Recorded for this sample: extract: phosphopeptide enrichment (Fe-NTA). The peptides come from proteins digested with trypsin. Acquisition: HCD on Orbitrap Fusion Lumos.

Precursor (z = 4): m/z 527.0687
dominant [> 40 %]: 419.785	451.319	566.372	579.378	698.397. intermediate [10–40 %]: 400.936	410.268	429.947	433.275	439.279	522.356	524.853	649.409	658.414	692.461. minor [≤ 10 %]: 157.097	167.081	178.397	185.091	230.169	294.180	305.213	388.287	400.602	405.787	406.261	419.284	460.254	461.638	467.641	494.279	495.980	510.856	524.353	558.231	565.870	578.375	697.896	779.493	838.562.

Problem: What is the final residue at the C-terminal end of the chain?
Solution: K, lysine.

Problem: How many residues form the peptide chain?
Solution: The peptide has 11 residues.

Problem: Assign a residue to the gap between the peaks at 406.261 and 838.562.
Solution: The residue mass of lysine (K) with a TMTpro tag is 432.302, which matches the gap of 432.301.

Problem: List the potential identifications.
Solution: [TMTpro]-TK[TMTpro]PLT[Phospho]PSIGAK[TMTpro]
Assignment confidence: 99%

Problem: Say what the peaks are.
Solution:
* 451.32 = y1
* 522.36 = y2
* 579.38 = y3
* 692.46 = y4
* 779.49 = y5
* 406.26 = b1
* 838.56 = b2
* 419.79 = b2++
* 524.85 = b4++
* 566.37 = b5-H3PO4++
* 658.41 = b7-H3PO4++
* 698.40 = b7-H2O++
* 157.10 = internal PS-CO
* 167.08 = internal PS-H2O
* 185.09 = internal PS
* 305.21 = whole tag

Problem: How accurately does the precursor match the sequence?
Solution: The calculated m/z comes out at 527.0692, for an error of -1.0 ppm.

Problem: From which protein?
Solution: Cyclin-dependent kinase 13 (CDK13, Q14004), residues 584 to 594.

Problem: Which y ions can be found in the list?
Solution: y1, y2, y3, y4 and y5.

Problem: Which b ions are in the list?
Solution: b1, b2 and b4.